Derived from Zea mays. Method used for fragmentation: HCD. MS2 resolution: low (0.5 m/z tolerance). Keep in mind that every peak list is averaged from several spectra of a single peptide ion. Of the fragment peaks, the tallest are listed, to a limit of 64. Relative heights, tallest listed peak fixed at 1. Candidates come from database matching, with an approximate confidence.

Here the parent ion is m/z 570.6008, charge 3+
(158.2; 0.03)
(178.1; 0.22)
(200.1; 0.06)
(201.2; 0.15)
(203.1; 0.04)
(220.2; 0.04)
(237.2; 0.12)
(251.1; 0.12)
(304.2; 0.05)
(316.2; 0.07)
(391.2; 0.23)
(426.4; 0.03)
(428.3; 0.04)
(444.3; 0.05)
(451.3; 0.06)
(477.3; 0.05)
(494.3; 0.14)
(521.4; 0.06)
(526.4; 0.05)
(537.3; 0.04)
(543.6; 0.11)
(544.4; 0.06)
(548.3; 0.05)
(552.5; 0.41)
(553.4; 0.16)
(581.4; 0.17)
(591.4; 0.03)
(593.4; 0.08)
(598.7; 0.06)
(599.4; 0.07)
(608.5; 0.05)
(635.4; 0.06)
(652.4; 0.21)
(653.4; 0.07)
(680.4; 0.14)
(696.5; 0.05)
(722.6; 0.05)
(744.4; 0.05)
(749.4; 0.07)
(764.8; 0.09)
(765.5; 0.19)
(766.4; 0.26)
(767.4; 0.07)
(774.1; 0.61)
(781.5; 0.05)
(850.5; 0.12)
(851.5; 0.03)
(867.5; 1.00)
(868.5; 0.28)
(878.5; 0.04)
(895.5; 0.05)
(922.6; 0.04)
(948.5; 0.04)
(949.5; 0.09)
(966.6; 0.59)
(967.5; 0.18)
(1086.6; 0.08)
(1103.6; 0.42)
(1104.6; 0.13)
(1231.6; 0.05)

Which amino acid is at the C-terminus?
R (arginine).

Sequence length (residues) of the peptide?
Residues: 14.

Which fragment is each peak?
304.2 [y2], 391.2 [y3], 652.4 [y5], 766.4 [y6], 867.5 [y7], 966.6 [y8], 1103.6 [y9], 552.5 [y9 2+], 1231.6 [y10], 774.1 [y13 2+], 251.1 [b2], 744.4 [b6], 158.2 [y1-NH3], 635.4 [y5-NH3], 749.4 [y6-NH3], 850.5 [y7-NH3], 948.5 [y8-H2O], 949.5 [y8-NH3], 1086.6 [y9-NH3], 451.3 [a4], 653.4 [y5 isotope], 767.4 [y6 isotope], 851.5 [y7-NH3 isotope], 868.5 [y7 isotope], 967.5 [y8 isotope], 1104.6 [y9 isotope]

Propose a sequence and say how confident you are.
{"YSDLQHVTNNFSER": "98%"}